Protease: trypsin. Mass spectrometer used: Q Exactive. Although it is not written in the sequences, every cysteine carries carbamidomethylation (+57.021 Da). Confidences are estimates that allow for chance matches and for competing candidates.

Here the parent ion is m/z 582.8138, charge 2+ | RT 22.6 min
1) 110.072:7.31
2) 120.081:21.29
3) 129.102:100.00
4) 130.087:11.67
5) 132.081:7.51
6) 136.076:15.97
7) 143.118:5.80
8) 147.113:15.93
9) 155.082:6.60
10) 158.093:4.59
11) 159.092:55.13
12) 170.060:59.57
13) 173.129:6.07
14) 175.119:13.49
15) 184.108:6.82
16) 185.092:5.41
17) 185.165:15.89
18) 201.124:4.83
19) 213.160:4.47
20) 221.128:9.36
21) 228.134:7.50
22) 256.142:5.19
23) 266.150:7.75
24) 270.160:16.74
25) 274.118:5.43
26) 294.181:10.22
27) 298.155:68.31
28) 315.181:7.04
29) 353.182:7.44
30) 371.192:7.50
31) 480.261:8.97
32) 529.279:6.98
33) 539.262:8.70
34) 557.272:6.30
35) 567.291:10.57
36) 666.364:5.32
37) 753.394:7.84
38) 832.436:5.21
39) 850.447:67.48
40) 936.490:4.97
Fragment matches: y1 +K (147.11), y2 +F (294.18), y3 +W (480.26), y4 +S (567.29), y5 +V (666.36), y6 +S (753.39), y7 +P (850.45), b2 +WK (315.18), y1-H2O (129.10), y1-NH3 (130.09), y7-H2O (832.44), b2-NH3 (298.16), int(PS) (185.09), int(SW) (274.12), int(PSVS) (371.19), int(PSVSW) (557.27), immonium F (120.08), immonium W (159.09)
Putative peptide: WKPSVSWFK
Probability correct: 99%
PTMs: none
Precursor error: +0.2 ppm
Measured neutral mass: 1163.613 Da
Residues the ladder does not order: W1-K2